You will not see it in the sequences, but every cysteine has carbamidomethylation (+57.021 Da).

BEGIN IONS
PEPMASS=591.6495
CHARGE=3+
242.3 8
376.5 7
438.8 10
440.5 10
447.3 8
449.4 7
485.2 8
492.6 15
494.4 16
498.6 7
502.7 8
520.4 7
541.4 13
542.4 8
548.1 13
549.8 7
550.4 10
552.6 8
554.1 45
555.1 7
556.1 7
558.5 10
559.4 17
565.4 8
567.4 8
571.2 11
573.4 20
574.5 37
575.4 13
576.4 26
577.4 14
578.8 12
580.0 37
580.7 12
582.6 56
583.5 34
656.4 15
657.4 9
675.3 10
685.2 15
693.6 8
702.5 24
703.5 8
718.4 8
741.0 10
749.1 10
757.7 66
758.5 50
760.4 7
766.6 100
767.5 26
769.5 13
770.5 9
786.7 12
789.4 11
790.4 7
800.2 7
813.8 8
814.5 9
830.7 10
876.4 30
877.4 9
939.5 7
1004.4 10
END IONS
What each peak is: 447.3 y3+ | 576.4 y4+ | 675.3 y5+ | 789.4 y6+ | 876.4 y7+ | 438.8 y7++ | 1004.4 y8+ | 502.7 y8++ | 559.4 y9++ | 702.5 y12++ | 766.6 y13++ | 830.7 y14++ | 554.1 y14+++ | 242.3 b2+ | 656.4 b6+ | 769.5 b7+ | 449.4 b8++ | 549.8 b10++ | 813.8 b14++ | 567.4 b5-H2O+ | 790.4 y6+ isotope | 877.4 y7+ isotope
Call: IKQNTAIQSNVEYHK
Assignment confidence: 99%
Other candidates: -
Mods: none; Chemical formula: C77H125N23O25; Calculated monoisotopic mass: 1771.9217 Da; Explained intensity: 37%; Precursor neutral mass: 1771.927 Da; Residues whose order the peaks leave open: N4-A6, Y13-H14

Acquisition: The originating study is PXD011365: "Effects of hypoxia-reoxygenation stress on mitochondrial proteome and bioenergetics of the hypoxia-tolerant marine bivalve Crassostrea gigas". This one is from Magallana gigas. Recorded for this sample: material: gill mitochondria; extract: phosphoprotein-enriched mitochondrial proteins. Protease used: trypsin. MS2 resolution: low (0.5 m/z tolerance).